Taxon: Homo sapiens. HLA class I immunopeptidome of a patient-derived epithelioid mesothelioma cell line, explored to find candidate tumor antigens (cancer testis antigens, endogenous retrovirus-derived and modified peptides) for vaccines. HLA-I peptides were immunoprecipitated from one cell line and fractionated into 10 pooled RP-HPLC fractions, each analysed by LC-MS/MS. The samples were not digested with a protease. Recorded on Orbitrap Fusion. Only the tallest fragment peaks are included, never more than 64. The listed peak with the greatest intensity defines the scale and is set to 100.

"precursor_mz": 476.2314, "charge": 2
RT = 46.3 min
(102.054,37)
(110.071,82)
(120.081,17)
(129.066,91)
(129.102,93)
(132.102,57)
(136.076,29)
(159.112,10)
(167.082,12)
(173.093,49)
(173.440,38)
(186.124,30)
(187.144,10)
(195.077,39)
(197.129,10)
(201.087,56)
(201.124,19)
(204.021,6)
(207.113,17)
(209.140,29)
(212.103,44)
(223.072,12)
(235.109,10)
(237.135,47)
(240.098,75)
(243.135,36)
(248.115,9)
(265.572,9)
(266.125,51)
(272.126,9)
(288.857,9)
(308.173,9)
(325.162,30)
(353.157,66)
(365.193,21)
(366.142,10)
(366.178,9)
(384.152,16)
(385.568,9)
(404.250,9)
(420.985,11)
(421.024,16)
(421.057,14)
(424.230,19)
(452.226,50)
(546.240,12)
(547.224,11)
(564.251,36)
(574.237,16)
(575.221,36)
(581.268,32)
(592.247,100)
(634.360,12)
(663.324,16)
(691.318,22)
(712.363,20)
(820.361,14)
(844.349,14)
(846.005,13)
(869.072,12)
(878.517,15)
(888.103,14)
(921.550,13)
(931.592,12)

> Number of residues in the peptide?
The peptide is 9 residues long.

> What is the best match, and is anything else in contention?
[-17.0265]-QQSGAHVEL
How sure: 0.99

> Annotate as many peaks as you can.
m/z 132.102: y1
m/z 712.363: y7
m/z 240.098: b2
m/z 384.152: b4
m/z 592.247: b6
m/z 691.318: b7
m/z 820.361: b8
m/z 243.135: y2-H2O
m/z 223.072: b2-NH3
m/z 366.142: b4-H2O
m/z 574.237: b6-H2O
m/z 575.221: b6-NH3
m/z 212.103: a2
m/z 564.251: a6
m/z 663.324: a7
m/z 266.125: int. GAH
m/z 308.173: int. AHV
m/z 353.157: int. SGAH
m/z 365.193: int. GAHV
m/z 366.178: int. HVE
m/z 102.054: imm E
m/z 110.071: imm H

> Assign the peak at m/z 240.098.
The peak at m/z 240.098 comes from b2, that is, the first 2 residues (QQ), charge 1+.

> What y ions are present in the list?
y1 and y7.

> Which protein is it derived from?
Far upstream element-binding protein 3 (FUBP3, Q96I24), residues 382 to 390.